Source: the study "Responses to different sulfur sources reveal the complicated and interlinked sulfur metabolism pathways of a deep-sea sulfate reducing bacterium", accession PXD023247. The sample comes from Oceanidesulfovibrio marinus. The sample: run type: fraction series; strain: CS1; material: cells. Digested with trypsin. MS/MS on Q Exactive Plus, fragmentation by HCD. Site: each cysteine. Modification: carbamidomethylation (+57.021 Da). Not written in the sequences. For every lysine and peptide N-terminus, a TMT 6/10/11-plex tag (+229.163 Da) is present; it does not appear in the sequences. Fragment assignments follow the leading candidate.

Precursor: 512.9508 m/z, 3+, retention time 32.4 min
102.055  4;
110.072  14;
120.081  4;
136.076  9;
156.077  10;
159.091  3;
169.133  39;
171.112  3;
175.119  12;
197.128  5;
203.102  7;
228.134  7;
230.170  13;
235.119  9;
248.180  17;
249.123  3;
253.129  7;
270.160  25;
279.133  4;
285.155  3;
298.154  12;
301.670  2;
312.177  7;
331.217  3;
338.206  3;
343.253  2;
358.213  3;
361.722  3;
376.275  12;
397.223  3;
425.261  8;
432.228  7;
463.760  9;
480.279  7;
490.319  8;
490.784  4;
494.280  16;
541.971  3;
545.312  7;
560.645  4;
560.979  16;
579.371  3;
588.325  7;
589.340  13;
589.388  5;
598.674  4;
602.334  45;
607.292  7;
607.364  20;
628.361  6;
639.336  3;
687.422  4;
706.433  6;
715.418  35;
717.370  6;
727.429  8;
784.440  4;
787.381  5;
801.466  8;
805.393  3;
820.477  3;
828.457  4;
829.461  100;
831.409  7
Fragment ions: Imm-E = 102.055, Imm-H = 110.072, Imm-Y = 136.076, y1 = 175.119, cleaved tag = 230.170, y2 = 312.177, b1 = 331.217, y3 = 425.261, b2 = 494.280, a3 = 579.371, y4 = 588.325, b3 = 607.364, b4 = 706.433, y5 = 717.370, b5 = 820.477, y6 = 831.409
Matches:
#1 TYLVNEYIHR (99%)
Molecular formula: C68[13C]4H110N17[15N]O19 | Calculated mass: 1535.8299 Da | Backbone bonds with an ion: 9 of 9 | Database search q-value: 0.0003 | Neutral mass: 1535.831 Da